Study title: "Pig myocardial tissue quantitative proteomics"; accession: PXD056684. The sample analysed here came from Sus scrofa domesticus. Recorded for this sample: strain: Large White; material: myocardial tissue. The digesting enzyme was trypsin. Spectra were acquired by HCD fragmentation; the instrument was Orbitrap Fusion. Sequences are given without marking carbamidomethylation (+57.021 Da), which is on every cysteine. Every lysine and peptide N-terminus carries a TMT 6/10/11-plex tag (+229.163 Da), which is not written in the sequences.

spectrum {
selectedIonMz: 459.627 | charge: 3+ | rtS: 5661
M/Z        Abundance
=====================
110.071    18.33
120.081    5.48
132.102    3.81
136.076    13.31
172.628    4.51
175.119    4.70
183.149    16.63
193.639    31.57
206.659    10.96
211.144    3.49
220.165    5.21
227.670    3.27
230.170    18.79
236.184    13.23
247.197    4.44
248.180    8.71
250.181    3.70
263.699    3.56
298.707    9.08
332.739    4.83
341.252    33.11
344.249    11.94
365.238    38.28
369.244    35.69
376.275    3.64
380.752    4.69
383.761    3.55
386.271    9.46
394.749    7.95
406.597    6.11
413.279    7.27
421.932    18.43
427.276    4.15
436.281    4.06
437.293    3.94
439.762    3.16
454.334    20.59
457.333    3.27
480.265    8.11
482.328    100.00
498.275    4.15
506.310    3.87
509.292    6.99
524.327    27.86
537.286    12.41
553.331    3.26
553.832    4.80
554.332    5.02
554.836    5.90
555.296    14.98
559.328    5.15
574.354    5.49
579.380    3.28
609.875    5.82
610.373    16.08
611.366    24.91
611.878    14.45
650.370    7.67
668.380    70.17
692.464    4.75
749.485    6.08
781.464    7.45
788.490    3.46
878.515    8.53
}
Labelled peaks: y1 = 376.275, y3 = 668.380, y4 = 781.464, y5 = 878.515, y5(2+) = 439.762, b1 = 386.271, b1(2+) = 193.639, b2(2+) = 250.181, b3(2+) = 298.707, y3-H2O = 650.370, b2-NH3 = 482.328, b3-NH3 = 579.380, b4-NH3 = 692.464, imm Y = 136.076, intact tag = 230.170
Leading candidate: RIPIYEK (probable)
Modifications: only the fixed ones | Molecular formula: C59[13C]8H111N13[15N]2O15 | Theoretical neutral mass: 1375.8593 Da | Matched intensity: 37% | Bonds covered: 5 of 6 | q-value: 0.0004 | Protein match: Cocaine- and amphetamine-regulated transcript protein (CARTPT, Q9BDP9) | Location: 20-26 | Stretches of unproven order: Y5-E6